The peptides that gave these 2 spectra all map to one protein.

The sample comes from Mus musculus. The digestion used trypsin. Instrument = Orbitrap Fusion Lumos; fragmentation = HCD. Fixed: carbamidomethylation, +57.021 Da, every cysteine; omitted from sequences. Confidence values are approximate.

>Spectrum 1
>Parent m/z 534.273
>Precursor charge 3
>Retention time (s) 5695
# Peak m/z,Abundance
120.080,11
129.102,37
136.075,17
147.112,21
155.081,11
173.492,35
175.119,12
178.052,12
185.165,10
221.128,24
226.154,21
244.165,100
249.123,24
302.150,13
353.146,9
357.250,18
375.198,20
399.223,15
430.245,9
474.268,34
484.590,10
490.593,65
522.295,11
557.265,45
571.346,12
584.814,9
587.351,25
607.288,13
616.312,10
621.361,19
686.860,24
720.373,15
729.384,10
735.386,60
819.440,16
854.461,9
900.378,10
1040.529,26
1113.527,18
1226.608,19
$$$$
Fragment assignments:
| m/z | ion |
|---|---|
| 244.17 | y2 |
| 490.59 | y14 3+ |
| 735.39 | y14 2+ |
| 129.10 | y1-H2O |
| 1040.53 | y10 |
| 686.86 | y13 2+ |
| 147.11 | y1 |
| 226.15 | y2-H2O |
| 357.25 | y3 |
| 399.22 | y7 2+ |
| 302.15 | int. PGF |
| 571.35 | y5 |
| 120.08 | imm. F |
| 616.31 | int. PGFKGE |
| 584.81 | y11 2+ |
| 430.25 | int. PGFK |
| 854.46 | y8 |
Candidate: MPGFKGEGPEVDIPK
Estimated probability: 99%

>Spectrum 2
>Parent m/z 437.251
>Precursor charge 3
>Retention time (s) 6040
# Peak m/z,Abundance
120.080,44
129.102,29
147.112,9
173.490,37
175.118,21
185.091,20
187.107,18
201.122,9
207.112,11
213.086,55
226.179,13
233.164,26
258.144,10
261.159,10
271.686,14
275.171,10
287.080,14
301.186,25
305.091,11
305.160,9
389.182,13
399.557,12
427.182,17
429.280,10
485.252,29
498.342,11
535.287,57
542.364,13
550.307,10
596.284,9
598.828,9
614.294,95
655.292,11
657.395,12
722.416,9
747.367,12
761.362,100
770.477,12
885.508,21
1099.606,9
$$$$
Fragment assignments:
| m/z | ion |
|---|---|
| 129.10 | y1-H2O |
| 301.19 | y3 |
| 885.51 | y8 |
| 271.69 | y5 2+ |
| 542.36 | y5 |
| 657.40 | y6 |
| 399.56 | y11 3+ |
| 770.48 | y7 |
| 429.28 | y4 |
| 550.31 | y10 2+ |
| 1099.61 | y10 |
| 147.11 | y1 |
| 598.83 | y11 2+ |
Candidate: LPDVDLDLKGPK
Estimated probability: 99%

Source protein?
AHNAK nucleoprotein (Ahnak, E9Q616).